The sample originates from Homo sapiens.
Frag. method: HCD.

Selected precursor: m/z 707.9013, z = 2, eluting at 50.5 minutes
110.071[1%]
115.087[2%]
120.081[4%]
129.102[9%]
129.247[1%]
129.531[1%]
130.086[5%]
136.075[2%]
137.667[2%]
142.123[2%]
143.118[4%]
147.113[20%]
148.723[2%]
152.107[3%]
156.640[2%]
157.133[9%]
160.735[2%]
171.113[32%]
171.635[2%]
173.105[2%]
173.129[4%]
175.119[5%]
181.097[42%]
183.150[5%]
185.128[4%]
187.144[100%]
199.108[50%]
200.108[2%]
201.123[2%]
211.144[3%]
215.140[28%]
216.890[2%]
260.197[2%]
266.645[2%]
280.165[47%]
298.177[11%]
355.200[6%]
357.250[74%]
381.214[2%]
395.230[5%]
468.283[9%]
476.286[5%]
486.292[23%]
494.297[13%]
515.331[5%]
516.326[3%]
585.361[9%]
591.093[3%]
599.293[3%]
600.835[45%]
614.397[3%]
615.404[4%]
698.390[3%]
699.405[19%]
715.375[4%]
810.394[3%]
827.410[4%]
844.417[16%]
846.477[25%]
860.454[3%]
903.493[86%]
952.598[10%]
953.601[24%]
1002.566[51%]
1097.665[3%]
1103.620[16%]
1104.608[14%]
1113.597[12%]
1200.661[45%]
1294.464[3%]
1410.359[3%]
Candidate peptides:
1. TLPTVGFNVEPLK (high, 99%)
Modifications: none
Explained intensity: 82%
Bonds covered: 11 of 12
Residues whose order the peaks leave open: T1-L2
Marked peaks: 120.081: imm F, 129.102: y1-18, 130.086: y1-17, 147.113: y1, 171.113: int(PT-28), 173.129: int(TV-28), 181.097: int(PT-18), 183.150: int(LP-28), 187.144: a2, 199.108: int(PT), 201.123: int(TV), 211.144: int(LP), 215.140: b2, 260.197: y2, 280.165: int(PTV-18), 298.177: int(PTV), 355.200: int(PTVG), 357.250: y3, 395.230: b4-18, 468.283: y4-18, 486.292: y4, 494.297: b5-18, 585.361: y5, 600.835: y11^2, 698.390: b7-18, 699.405: y6, 846.477: y7, 903.493: y8, 1002.566: y9, 1103.620: y10, 1200.661: y11